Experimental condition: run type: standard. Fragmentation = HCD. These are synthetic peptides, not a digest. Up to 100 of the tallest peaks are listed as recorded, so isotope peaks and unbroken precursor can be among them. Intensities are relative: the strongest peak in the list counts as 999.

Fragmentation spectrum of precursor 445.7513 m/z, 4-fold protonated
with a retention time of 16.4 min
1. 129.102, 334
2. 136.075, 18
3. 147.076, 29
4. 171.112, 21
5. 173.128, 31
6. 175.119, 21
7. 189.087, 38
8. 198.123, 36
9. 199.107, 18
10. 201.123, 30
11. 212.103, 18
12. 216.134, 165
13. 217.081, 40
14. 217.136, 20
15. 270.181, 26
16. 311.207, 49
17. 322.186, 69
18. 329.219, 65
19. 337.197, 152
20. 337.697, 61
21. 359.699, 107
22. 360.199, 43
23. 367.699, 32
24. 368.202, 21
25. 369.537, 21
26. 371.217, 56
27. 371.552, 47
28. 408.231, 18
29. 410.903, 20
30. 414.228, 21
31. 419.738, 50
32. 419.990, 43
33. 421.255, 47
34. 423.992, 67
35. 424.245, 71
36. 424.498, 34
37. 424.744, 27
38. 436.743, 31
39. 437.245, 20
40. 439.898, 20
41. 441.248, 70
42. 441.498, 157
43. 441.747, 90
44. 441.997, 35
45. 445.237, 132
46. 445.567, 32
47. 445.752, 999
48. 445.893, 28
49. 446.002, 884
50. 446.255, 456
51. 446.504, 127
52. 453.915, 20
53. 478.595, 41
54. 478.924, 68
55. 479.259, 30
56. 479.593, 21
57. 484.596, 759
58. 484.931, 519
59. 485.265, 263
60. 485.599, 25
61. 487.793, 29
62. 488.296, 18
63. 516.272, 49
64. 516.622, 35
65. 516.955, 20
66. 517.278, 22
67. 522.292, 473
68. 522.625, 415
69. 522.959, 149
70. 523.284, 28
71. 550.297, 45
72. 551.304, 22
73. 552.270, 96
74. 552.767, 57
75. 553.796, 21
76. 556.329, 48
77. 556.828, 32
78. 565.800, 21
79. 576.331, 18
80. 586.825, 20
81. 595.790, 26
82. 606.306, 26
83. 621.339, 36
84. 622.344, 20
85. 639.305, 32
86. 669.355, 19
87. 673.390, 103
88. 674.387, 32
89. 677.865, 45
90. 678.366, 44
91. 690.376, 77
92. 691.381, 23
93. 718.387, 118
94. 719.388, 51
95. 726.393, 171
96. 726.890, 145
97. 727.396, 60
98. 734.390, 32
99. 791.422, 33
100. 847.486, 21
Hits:
1. SKIPNEHKKPAEVFR - 99%
Modified residues: none
Molecular formula: C80H130N24O22
Precursor error: -1.7 ppm
Explained intensity: 77%
Fragment matches: 175.119: y1, 198.123: b2-H2O, 199.107: b2-NH3, 212.103: PN internal, 216.134: b2, 217.136: b2 13C, 311.207: b3-H2O, 322.186: y2, 329.219: b3, 359.699: y6^2, 360.199: y6^2 13C, 371.217: y9^3, 371.552: y9^3 13C, 410.903: b11^3, 414.228: y10^3, 421.255: y3, 423.992: y14^4, 424.245: y14^4 13C, 424.498: y14^4 13C2, 441.248: precursor-H2O^4, 441.498: precursor-NH3^4, 441.747: precursor-NH3^4 13C, 441.997: precursor-NH3^4 13C2, 445.752: precursor^4, 446.002: precursor^4 13C, 446.255: precursor^4 13C2, 446.504: precursor^4 13C3, 453.915: b12^3, 484.596: y12^3, 484.931: y12^3 13C, 485.265: y12^3 13C2, 485.599: y12^3 13C3, 487.793: y8^2, 488.296: y8^2 13C, 522.292: y13^3, 522.625: y13^3 13C, 522.959: y13^3 13C2, 523.284: b5-NH3, 550.297: y4, 551.304: y4 13C, 556.329: y9^2, 556.828: y9^2 13C, 621.339: y5, 622.344: y5 13C, 669.355: b6, 677.865: y11^2, 678.366: y11^2 13C, 718.387: y6, 719.388: y6 13C, 726.393: y12^2, 726.890: y12^2 13C, 727.396: y12^2 13C2, 734.390: PNEHKK internal